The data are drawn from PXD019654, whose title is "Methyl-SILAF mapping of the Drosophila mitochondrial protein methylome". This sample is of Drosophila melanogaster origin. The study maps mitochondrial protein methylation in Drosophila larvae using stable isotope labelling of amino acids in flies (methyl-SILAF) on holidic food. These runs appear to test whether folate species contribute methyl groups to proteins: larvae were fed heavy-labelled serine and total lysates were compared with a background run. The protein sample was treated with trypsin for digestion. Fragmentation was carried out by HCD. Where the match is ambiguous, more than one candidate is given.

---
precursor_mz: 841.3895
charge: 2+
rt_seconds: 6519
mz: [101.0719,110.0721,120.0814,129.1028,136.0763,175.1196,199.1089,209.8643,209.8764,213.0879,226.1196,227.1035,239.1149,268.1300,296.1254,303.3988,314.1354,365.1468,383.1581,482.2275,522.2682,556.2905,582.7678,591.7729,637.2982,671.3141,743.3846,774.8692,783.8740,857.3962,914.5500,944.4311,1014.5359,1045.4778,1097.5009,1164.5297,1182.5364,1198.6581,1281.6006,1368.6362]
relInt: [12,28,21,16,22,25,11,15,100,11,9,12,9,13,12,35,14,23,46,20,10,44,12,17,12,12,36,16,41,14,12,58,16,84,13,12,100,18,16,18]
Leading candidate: DPTSVHTSWDAYFR (0.99)
Mods: none
Molecular formula: C76H104N20O24
Calculated monoisotopic mass: 1680.7532 Da
Protein match: 2-oxoglutarate dehydrogenase, mitochondrial (Ogdh1, A8JNU6)
Residues: 72-85
Stretches of unproven order: A11-F13
Ions assigned:
- 175.1196: y1 +R
- 556.2905: y4 +AYF
- 671.3141: y5 +D
- 857.3962: y6 +W
- 944.4311: y7 +S
- 1045.4778: y8 +T
- 1182.5364: y9 +H
- 591.7729: y9++
- 1281.6006: y10 +V
- 1368.6362: y11 +S
- 783.8740: y13++ +PT
- 213.0879: b2 +DP
- 314.1354: b3 +T
- 637.2982: b6 +SVH
- 1164.5297: y9-H2O
- 582.7678: y9-H2O++
- 774.8692: y13-H2O++
- 296.1254: b3-H2O
- 383.1581: b4-H2O
- 482.2275: b5-H2O
- 199.1089: PT internal
- 239.1149: HT internal
- 522.2682: PTSVH internal
- 110.0721: imm H
- 120.0814: imm F
- 136.0763: imm Y